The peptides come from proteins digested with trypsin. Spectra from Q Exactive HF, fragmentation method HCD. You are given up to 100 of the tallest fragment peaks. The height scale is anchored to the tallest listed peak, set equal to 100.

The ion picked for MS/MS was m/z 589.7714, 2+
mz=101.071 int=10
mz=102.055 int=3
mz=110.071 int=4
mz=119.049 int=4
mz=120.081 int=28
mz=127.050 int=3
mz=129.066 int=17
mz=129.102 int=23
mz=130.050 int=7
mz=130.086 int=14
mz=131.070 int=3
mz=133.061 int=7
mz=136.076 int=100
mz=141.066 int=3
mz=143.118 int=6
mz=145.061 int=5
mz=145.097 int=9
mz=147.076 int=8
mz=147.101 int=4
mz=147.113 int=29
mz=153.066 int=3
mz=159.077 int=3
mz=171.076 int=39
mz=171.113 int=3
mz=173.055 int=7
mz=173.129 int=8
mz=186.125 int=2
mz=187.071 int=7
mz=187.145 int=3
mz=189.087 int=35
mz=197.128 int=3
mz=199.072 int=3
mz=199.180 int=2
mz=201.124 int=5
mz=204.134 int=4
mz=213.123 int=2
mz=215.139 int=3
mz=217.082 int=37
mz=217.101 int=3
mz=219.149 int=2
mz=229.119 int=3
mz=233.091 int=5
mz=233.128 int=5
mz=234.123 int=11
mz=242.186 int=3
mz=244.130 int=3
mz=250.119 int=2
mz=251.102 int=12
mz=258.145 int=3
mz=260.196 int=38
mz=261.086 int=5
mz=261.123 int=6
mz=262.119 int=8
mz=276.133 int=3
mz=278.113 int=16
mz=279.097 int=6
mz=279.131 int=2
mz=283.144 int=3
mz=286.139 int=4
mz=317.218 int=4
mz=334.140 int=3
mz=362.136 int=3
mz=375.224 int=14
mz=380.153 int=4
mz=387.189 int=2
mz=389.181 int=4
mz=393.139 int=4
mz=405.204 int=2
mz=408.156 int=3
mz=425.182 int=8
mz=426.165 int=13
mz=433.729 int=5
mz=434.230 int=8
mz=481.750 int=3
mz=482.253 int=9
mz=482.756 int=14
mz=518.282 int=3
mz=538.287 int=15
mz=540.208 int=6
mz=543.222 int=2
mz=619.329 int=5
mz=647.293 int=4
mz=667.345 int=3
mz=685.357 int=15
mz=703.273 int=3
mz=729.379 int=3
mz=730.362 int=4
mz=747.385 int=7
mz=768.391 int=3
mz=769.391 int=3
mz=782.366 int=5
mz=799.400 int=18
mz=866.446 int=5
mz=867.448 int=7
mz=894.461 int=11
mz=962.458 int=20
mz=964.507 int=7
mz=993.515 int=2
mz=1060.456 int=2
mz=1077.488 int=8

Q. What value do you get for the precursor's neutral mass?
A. Computed: 1177.528 Da. Method: (m/z − 1.00728) × 2.

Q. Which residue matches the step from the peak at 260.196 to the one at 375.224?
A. The step is 115.028; aspartate (D) has residue mass 115.027 and matches it.

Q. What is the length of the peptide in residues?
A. Length: 9 residues.

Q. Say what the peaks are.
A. 136.076 [immonium Y]; 260.196 [y2]; 217.082 [b2]; 189.087 [a2]; 147.113 [y1]; 120.081 [immonium F]; 129.102 [y1-H2O]; 962.458 [y7]; 799.400 [y6]; 278.113 [internal-YN]; 538.287 [y4]; 685.357 [y5]; 130.086 [y1-NH3]; 375.224 [y3]; 426.165 [internal-FYD]; 251.102 [internal-DY-CO]; 234.123 [internal-NF-CO]; 262.119 [internal-NF]; 425.182 [internal-YNF]; 1077.488 [y8]; 540.208 [internal-DYNF]; 279.097 [internal-DY]; 782.366 [y6-NH3]; 201.124 [internal-DL-CO]; 393.139 [internal-DYN]; 242.186 [y2-H2O]; 199.072 [b2-H2O]; 667.345 [y5-H2O]; 229.119 [internal-DL]; 362.136 [b3-H2O]; 250.119 [internal-YN-CO]; 1060.456 [y8-NH3]

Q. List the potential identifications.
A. TDYNFYDLK - 0.99

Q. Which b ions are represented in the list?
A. b2.

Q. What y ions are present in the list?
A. y1, y2, y3, y4, y5, y6, y7 and y8.

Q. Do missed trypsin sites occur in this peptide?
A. There are none.

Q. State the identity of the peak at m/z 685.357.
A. m/z 685.357: y5, the last 5 residues (FYDLK), charge 1+.